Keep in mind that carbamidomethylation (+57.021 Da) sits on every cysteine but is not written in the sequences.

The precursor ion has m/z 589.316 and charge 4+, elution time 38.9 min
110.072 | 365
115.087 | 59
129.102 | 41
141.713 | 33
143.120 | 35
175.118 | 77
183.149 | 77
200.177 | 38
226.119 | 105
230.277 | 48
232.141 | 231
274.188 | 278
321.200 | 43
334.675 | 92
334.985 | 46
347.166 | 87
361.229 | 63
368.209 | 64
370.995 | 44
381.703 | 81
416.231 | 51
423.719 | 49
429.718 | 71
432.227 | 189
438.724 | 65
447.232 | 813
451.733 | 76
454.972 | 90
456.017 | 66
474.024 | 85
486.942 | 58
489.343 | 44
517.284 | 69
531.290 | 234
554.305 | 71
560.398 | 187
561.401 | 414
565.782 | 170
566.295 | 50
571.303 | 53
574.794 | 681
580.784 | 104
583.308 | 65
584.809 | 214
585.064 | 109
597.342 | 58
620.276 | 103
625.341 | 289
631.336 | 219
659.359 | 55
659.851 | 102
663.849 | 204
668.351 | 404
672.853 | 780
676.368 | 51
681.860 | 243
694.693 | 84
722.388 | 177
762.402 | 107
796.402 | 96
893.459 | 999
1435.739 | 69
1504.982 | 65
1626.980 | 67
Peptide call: (+42.01)-RLQNAHTGLDLTVPQHQEVR, high, 99%
Modifications: acetylation on the N-terminus; Molecular formula: C100H164N34O32; Share of listed intensity explained: 70%; Backbone bonds with an ion: 14 of 19; Precursor neutral mass: 2353.235 Da; Order not shown by the fragments: R1-N4, G8-L9, Q17-E18
Peak labels: 110.07 = imm. H, 175.12 = y1, 226.12 = internal PQ, 274.19 = y2, 334.68 = y5^2+, 381.70 = b6^2+, 423.72 = b7-17^2+, 432.23 = b7^2+, 438.72 = y7-17^2+, 447.23 = y7^2+, 451.73 = b8-18^2+, 517.28 = b9^2+, 531.29 = y4, 554.31 = b4, 565.78 = b10-18^2+, 574.79 = b10^2+, 584.81 = precursor-18^4+, 585.06 = precursor-17^4+, 620.28 = internal PQHQE, 625.34 = b5, 631.34 = b11^2+, 668.35 = y5, 672.85 = b12-18^2+, 681.86 = b12^2+, 722.39 = b13-18^2+, 762.40 = b6, 796.40 = y6, 893.46 = y7

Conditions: The sample originates from Homo sapiens. The protease here was trypsin. Ion dissociation was performed by HCD.